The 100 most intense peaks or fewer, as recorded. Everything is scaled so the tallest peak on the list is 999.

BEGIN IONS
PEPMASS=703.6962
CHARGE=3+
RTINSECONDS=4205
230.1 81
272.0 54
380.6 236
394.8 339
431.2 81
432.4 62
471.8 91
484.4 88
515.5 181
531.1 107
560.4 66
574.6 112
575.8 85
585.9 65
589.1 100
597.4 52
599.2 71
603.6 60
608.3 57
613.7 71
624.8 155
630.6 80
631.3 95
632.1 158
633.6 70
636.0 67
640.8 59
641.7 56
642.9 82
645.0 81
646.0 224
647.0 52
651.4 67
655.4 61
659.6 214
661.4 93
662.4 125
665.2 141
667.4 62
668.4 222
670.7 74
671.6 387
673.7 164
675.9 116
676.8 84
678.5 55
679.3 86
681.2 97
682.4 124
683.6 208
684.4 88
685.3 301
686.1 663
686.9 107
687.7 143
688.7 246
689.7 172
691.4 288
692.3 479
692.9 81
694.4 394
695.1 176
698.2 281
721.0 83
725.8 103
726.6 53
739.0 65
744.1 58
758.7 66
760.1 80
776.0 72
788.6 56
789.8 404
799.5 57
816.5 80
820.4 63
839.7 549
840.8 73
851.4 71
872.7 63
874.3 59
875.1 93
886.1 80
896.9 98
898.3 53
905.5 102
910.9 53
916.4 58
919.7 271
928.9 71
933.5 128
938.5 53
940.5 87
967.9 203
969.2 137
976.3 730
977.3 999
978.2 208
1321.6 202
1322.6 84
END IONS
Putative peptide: [TMT6plex]-SNK[TMT6plex]PGSFNC[Carbamidomethyl]QVC[Carbamidomethyl]PR 0.99
Elemental formula: C83[13C]8H147N25[15N]2O26S2
Theoretical neutral mass: 2108.0661 Da
Precursor mass error: +0.3 ppm
Matched intensity: 24%
Bond coverage: 12 of 13
Protein's organism: Homo sapiens
Measured neutral mass: 2108.067 Da
Marked peaks: 394.8 b3^2+ | 431.2 b2 | 471.8 b5^2+ | 515.5 b6^2+ | 531.1 y4 | 589.1 b7^2+ | 646.0 b8^2+ | 659.6 y5 | 661.4 y11^2+ | 725.8 b9^2+ | 788.6 b3 | 789.8 b10^2+ | 839.7 b11^2+ | 896.9 y13^2+ | 916.4 y7-NH3 | 919.7 b12^2+ | 933.5 y7 | 967.9 b13^2+ | 1321.6 y11 | 1322.6 y11 isotope

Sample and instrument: Taxon: Homo sapiens. Protein cleavage by trypsin. Setup: Orbitrap Fusion, CID. Fragment tolerance: 0.5 m/z.